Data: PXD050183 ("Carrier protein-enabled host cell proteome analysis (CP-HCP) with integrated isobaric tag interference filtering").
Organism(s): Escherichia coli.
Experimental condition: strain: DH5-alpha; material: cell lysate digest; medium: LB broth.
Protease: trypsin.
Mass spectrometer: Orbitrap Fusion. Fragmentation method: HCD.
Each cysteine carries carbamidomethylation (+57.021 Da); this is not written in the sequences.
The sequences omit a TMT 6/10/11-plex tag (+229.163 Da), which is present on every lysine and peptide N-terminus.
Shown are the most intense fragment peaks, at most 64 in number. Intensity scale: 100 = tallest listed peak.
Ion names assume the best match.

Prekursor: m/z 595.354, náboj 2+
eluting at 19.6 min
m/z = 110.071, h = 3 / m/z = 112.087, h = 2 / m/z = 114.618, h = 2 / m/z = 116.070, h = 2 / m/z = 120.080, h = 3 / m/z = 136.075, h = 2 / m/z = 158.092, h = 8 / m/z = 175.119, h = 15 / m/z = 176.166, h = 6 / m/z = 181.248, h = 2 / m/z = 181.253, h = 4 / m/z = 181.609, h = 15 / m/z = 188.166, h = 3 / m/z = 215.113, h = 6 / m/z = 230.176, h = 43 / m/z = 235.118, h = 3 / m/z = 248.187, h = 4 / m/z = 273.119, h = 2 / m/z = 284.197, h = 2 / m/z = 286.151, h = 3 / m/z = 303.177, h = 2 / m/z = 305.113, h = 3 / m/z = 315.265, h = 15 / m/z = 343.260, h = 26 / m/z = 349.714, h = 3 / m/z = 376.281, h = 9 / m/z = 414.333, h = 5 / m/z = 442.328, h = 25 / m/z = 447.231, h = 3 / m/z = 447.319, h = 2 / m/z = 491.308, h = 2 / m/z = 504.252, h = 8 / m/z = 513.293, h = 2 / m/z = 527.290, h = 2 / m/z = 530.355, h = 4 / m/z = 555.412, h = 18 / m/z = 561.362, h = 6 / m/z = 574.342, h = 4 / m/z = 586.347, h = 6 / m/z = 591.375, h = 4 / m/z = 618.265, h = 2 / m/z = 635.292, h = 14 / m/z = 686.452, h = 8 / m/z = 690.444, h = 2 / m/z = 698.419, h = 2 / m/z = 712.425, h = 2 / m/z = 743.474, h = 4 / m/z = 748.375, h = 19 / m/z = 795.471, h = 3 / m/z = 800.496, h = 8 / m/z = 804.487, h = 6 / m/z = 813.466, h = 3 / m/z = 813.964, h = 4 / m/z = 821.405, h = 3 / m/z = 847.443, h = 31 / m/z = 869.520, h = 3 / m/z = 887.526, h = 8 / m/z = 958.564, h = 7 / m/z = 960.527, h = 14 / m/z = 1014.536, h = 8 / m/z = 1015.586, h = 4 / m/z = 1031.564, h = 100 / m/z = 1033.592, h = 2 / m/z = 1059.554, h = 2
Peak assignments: 175.119 -> y1, 303.177 -> y3, 447.231 -> y5, 504.252 -> y6, 635.292 -> y7, 748.375 -> y8, 847.443 -> y9, 343.260 -> b1, 442.328 -> b2, 555.412 -> b3, 686.452 -> b4, 743.474 -> b5, 800.496 -> b6, 887.526 -> b7, 958.564 -> b8, 1015.586 -> b9, 158.092 -> y1-NH3, 215.113 -> y2-NH3, 286.151 -> y3-NH3, 618.265 -> y7-NH3, 869.520 -> b7-H2O, 315.265 -> a1, 414.333 -> a2, 586.347 -> parent-H2O++, 273.119 -> internal GGSA, 112.087 -> Imm-R-NH3
Match: LVIMGGSAGR
Assignment confidence: 99%
Could also be: none
Theoretical neutral mass: 1188.6852 Da; Intensity explained: 47%; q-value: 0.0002; Protein: Non-specific ribonucleoside hydrolase RihC (rihC, Q8XA41); Protein's organism: Escherichia coli; Measured neutral mass: 1188.693 Da; Order not shown by the fragments: none